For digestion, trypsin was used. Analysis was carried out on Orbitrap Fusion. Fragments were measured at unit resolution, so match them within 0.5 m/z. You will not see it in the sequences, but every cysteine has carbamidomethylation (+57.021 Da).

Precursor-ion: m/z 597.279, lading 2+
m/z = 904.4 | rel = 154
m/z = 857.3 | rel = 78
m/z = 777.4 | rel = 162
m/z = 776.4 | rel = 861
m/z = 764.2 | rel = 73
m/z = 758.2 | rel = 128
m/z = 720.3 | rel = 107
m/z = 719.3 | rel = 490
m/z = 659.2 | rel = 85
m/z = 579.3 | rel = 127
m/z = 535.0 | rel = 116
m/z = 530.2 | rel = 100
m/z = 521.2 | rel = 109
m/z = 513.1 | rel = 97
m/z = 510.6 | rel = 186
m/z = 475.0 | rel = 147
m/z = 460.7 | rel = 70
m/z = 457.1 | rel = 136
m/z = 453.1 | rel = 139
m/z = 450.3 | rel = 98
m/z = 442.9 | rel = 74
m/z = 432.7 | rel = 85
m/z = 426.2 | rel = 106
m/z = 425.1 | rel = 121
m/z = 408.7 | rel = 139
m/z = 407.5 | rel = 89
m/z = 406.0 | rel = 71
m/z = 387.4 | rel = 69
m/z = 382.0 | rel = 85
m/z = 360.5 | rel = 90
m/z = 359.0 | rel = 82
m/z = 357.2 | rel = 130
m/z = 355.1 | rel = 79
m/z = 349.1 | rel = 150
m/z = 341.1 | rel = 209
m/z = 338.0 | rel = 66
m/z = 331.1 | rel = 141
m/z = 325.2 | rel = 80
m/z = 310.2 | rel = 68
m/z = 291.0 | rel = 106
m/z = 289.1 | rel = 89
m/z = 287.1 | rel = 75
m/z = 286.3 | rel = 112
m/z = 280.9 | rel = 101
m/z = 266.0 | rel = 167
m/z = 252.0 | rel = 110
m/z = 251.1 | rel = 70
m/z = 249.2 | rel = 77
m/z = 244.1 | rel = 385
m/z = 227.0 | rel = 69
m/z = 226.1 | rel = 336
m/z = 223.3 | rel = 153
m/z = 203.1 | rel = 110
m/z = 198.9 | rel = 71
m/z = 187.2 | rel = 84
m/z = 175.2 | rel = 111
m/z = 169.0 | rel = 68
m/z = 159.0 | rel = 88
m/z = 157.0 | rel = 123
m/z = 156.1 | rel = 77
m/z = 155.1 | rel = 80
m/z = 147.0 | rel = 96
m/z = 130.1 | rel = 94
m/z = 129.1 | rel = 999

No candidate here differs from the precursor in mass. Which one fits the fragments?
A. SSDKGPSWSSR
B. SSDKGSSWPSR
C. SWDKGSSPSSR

Option: A; peptide: SSDKGPSWSSR. b and y ions matched to peaks: 12 for A, 10 for B and 6 for C.

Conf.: 99%
Peak identities: y(3) +SSR (349.1), y(4) +W (535.0), y(6) +PS (719.3), y(7) +G (776.4), y(8) +K (904.4), b(7) (659.2), y(2)-H2O (244.1), y(3)-H2O (331.1), b(5)-H2O (457.1), a(2) (147.0), b(2)-H2O or y(1)-H2O (157.0), y(1) or b(2) (175.2), imm W (159.0), y(6) isotope (720.3), y(7) isotope (777.4)